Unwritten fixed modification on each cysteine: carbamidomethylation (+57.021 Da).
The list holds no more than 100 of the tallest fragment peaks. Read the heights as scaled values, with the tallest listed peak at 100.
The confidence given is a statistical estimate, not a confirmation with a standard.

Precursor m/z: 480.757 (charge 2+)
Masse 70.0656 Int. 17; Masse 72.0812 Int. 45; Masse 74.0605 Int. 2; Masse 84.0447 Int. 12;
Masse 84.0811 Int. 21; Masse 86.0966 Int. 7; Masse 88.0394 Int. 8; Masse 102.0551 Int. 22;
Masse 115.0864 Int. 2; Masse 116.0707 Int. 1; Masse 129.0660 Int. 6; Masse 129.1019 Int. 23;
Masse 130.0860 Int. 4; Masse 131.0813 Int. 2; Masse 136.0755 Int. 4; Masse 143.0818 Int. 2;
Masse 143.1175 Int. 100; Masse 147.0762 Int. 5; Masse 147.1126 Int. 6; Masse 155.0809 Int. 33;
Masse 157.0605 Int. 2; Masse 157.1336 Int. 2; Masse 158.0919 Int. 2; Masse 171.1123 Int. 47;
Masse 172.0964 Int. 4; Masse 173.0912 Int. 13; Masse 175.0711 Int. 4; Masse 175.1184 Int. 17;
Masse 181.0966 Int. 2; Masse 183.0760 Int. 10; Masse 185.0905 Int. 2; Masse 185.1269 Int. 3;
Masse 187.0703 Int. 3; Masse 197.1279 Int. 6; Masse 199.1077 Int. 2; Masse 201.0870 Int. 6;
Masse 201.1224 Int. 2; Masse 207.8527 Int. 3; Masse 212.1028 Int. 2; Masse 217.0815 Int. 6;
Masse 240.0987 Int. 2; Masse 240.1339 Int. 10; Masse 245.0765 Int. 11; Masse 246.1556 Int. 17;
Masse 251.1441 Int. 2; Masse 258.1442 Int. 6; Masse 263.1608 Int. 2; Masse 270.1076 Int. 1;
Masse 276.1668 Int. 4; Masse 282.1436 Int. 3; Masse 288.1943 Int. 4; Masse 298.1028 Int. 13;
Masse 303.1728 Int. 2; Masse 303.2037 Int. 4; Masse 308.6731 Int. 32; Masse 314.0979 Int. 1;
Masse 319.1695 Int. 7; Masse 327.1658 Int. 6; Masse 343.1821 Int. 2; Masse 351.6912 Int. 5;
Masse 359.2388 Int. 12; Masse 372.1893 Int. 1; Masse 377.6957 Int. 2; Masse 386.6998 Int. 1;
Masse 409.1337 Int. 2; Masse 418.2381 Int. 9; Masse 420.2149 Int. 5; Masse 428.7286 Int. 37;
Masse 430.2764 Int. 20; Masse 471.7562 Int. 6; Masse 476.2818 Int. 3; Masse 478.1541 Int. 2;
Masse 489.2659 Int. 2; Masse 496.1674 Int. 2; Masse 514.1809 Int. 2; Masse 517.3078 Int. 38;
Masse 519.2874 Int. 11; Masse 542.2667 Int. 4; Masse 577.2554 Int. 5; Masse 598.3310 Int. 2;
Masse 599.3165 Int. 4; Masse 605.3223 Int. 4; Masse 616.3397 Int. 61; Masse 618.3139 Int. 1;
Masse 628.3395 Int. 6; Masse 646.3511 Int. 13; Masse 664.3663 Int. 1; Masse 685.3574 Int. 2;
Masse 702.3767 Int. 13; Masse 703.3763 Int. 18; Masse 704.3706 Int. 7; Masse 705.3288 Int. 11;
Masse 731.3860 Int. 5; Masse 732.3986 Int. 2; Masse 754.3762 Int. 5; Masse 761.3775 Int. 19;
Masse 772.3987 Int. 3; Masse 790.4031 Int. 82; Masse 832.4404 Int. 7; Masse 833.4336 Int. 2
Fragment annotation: 175.1184 y1 +R; 319.1695 y3 +SG; 418.2381 y4 +V; 519.2874 y5 +T; 616.3397 y6 +P; 308.6731 y6^2; 703.3763 y7 +S; 790.4031 y8 +S; 171.1123 b2 +AV; 258.1442 b3 +S; 158.0919 y1-NH3; 251.1441 y5-H2O^2; 598.3310 y6-H2O; 599.3165 y6-NH3; 685.3574 y7-H2O; 343.1821 y7-H2O^2; 772.3987 y8-H2O; 386.6998 y8-H2O^2; 240.1339 b3-H2O; 327.1658 b4-H2O; 143.1175 a2; 471.7562 precursor-H2O^2; 147.0762 int SS-CO; 157.0605 int SS-H2O; 175.0711 int SS; 181.0966 int PT-H2O; 185.0905 int SP; 199.1077 int PT; 201.1224 int TV; 70.0656 Imm-P; 72.0812 Imm-V; 74.0605 Imm-T
Interpretation: AVSSPTVSGR 0.99
Modified residues: none; Chemical formula: C39H69N13O15; Monoisotopic mass: 959.5036 Da; Share of listed intensity explained: 50%; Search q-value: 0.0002; Protein: Ribonuclease J (rnj, A0A9R0UBD9); Protein positions: 472-481; Species: Amycolatopsis mediterranei; Measured neutral mass: 959.499 Da; Stretches of unproven order: A1-V2, S8-G9

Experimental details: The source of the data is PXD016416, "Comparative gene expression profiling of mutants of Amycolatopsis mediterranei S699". The sample was obtained from Amycolatopsis mediterranei S699. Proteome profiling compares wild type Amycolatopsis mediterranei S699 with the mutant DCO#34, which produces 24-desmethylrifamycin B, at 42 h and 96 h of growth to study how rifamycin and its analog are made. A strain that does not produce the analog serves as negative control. Sample conditions: material: cells. The sample was digested using trypsin. Data acquired on Q Exactive.